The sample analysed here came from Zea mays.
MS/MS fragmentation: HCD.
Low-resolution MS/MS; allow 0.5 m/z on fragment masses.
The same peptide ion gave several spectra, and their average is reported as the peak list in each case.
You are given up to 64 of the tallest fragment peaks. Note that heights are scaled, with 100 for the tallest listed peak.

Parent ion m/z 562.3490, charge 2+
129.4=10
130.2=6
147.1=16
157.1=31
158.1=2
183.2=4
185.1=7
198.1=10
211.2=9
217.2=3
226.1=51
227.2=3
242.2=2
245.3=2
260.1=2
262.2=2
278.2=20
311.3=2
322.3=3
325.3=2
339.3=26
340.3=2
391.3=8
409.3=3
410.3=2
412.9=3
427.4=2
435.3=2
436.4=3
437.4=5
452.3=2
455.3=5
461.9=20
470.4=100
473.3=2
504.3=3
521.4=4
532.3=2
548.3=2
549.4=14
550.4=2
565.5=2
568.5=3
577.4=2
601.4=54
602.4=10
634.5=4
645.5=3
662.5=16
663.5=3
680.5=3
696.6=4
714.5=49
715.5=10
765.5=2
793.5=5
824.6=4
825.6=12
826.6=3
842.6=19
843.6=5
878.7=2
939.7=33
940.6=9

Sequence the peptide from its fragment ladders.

For precursor m/z 562.3490 and charge 2+: neutral mass 1122.683 Da.

Start at 19.018 (water plus a proton) and follow the y series from the C-terminus:
y1 147.1: +128.1 = K/Q
y2 278.2: +131.1 = M
y3 391.3: +113.1 = L/I
y4 504.3: +113.0 = L/I
y5 601.4: +97.1 = P
y6 714.5: +113.1 = L/I
y7 842.6: +128.1 = K/Q
y8 939.7: +97.1 = P
Spacing between the final y ion and MH+: 184.0 = a gap (could be A + L/I, or P + S, in either order)

b ladder, starting at 1.007 for a proton, read from the N-terminus:
b2 185.1: +184.1 = a gap (could be A + L/I, or P + S, in either order)
b4 410.3: +225.2 = a gap (could be K/Q + P, in either order)

These singly charged ions give only part of the sequence: [gap 184.1]P(K/Q)LPLLM(K/Q). Read L as L or I.

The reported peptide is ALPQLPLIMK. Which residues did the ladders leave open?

184.1 = AL (calculated 184.121)
The whole peptide comes to 1122.683 Da, against 1122.683 measured.

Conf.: very strong, 99%
Assignments: 130.2 y1-NH3; 147.1 y1; 157.1 a2; 185.1 b2; 260.1 y2-H2O; 278.2 y2; 391.3 y3; 410.3 b4; 470.4 y8++; 504.3 y4; 601.4 y5; 696.6 y6-H2O; 714.5 y6; 824.6 y7-H2O; 825.6 y7-NH3; 826.6 y7-NH3 isotope; 842.6 y7; 843.6 y7 isotope; 939.7 y8; 940.6 y8 isotope